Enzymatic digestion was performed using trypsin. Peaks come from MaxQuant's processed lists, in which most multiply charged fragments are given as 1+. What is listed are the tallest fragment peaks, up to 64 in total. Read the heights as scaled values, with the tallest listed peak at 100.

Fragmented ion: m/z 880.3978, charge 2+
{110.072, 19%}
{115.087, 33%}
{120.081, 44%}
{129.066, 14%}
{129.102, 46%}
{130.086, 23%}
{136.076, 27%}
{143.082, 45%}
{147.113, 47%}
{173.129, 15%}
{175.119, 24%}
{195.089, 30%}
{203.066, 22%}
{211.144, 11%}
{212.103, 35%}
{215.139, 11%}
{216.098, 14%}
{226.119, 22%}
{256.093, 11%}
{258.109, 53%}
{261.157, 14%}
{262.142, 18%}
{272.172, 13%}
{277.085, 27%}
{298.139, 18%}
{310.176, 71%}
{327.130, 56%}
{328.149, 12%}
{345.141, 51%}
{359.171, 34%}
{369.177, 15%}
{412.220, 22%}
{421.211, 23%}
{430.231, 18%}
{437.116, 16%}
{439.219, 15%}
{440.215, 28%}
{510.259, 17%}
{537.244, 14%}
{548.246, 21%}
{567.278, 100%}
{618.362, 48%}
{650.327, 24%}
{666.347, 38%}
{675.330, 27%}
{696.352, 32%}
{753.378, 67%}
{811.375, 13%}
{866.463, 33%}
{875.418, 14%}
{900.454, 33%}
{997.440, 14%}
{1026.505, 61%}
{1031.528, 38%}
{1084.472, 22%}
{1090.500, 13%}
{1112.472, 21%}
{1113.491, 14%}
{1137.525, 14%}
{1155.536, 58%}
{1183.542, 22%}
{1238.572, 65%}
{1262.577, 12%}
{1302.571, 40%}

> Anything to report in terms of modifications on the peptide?
Yes. Modification entry: oxidation on M6 and carbamidomethylation on C8.

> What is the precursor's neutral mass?
1758.781 Da, where the mass equals 2 times (m/z − 1.00728).

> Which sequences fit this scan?
AADSIM(+15.99)EC(+57.02)LSVGAEYK (confident)

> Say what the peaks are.
115.087 -> a2, 129.066 -> int. GA, 129.102 -> y1-H2O, 130.086 -> y1-NH3, 136.076 -> imm(Y), 143.082 -> b2, 147.113 -> y1, 203.066 -> int. DS, 258.109 -> b3, 277.085 -> int. M(+15.99)E, 310.176 -> y2, 327.130 -> b4-H2O, 345.141 -> b4, 421.211 -> y3-H2O, 437.116 -> int. M(+15.99)EC(+57.02), 439.219 -> y3, 440.215 -> b5-H2O, 510.259 -> y4, 567.278 -> y5, 666.347 -> y6, 753.378 -> y7, 866.463 -> y8, 1137.525 -> y10-H2O, 1155.536 -> y10, 1238.572 -> y11-CH4SO, 1302.571 -> y11